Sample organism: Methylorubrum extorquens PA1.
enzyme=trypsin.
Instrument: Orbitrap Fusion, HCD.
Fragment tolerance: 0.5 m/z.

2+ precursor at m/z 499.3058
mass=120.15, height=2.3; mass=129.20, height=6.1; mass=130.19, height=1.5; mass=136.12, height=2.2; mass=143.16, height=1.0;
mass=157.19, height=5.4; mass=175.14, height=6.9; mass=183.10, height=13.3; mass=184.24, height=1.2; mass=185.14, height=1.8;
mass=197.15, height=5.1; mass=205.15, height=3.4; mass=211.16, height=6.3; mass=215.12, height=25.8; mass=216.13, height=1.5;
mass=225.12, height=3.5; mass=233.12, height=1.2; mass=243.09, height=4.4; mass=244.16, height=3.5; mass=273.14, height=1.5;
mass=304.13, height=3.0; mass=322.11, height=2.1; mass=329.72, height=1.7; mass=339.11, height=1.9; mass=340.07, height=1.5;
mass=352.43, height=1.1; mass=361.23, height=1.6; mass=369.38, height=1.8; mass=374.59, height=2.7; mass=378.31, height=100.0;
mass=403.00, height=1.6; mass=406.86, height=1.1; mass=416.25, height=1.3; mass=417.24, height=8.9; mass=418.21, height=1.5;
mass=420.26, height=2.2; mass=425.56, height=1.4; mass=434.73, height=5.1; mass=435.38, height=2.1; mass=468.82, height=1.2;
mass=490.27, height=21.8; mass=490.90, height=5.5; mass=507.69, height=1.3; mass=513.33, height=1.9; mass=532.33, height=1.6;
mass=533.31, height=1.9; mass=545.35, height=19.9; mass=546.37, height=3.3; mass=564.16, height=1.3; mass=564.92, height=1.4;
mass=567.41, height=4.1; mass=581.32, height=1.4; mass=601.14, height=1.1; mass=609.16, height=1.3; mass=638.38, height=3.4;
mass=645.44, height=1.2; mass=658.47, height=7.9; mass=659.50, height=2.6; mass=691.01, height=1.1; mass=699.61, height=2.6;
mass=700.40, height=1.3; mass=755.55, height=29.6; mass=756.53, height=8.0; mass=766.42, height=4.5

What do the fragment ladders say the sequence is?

The precursor is at m/z 499.3058, its charge is 2+, and its neutral mass is 996.597 Da.

y series, read from the C-terminus, beginning at water plus a proton (19.018):
y1 175.14: +156.12 = R
y2 304.13: +128.99 = E
y3 417.24: +113.11 = L/I
y4 545.35: +128.11 = K/Q
y5 658.47: +113.12 = L/I
y6 755.55: +97.08 = P
MH+ exceeds the last y ion by 242.05, corresponding to tentatively E + L/I, or K/Q + N, order unknown

Partial sequence: <gap 242.05>PL(K/Q)LER. L stands for leucine or isoleucine, which have the same mass.

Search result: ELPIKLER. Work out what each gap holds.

Gap 242.05 -> EL (242.127)
Peptide mass: 996.597 Da (calculated).

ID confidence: firm
Identified fragments:
mz,ion
378.31,y6^2
755.55,y6
215.12,a2
490.27,prec-H2O^2
545.35,y4
417.24,y3
756.53,y6 M+1
658.47,y5
175.14,y1
157.19,y1-H2O
243.09,b2
225.12,b2-H2O
546.37,y4 M+1
304.13,y2
659.50,y5 M+1
322.11,b3-H2O
418.21,y3 M+1